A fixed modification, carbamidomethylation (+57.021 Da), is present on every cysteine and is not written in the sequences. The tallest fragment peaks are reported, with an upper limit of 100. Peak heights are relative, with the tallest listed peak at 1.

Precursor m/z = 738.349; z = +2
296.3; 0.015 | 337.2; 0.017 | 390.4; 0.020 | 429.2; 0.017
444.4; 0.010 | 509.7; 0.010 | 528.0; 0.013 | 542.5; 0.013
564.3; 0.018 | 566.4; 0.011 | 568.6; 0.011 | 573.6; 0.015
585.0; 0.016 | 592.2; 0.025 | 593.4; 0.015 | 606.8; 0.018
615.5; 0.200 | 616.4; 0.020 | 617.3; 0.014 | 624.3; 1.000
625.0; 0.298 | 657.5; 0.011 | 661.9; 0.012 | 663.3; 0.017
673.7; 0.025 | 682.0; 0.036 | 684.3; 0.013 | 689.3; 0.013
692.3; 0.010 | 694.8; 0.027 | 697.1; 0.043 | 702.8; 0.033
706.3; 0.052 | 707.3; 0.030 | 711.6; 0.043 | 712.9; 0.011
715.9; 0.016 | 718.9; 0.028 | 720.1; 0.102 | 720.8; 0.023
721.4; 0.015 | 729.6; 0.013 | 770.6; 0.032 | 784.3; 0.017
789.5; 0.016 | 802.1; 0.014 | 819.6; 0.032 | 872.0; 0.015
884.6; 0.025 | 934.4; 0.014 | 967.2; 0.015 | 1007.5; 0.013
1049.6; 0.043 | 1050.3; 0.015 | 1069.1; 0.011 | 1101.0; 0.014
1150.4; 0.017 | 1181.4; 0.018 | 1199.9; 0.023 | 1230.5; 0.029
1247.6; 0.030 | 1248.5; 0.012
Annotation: 592.2 (y5); 706.3 (y6); 819.6 (y7); 1049.6 (y9); 1247.6 (y11); 624.3 (y11²⁺); 682.0 (y12²⁺); 770.6 (b7); 884.6 (b8); 1230.5 (y11-NH3); 615.5 (y11-H2O²⁺); 707.3 (y6 isotope); 1248.5 (y11 isotope)
Likeliest peptide: LDPTDDINTTNEK
P(correct): 0.99
Calculated monoisotopic mass: 1474.6787 Da
Intensity explained: 56%
Cleavages seen: 6 of 12
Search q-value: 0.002
Species: Trypanosoma brucei
Observed mass: 1474.683 Da

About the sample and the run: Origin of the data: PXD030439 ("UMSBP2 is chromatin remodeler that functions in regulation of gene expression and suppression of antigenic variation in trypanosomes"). Taxon: Trypanosoma brucei. Conditions of this sample: material: cell lysate; treatment: affinity pull-down with TbUMSBP2 bait; extract: high-salt eluate, SDS-PAGE gel band, tryptic digest. The digest was prepared with trypsin. Spectra were acquired by CID fragmentation; the instrument was LTQ Orbitrap. Fragment tolerance: 0.5 m/z.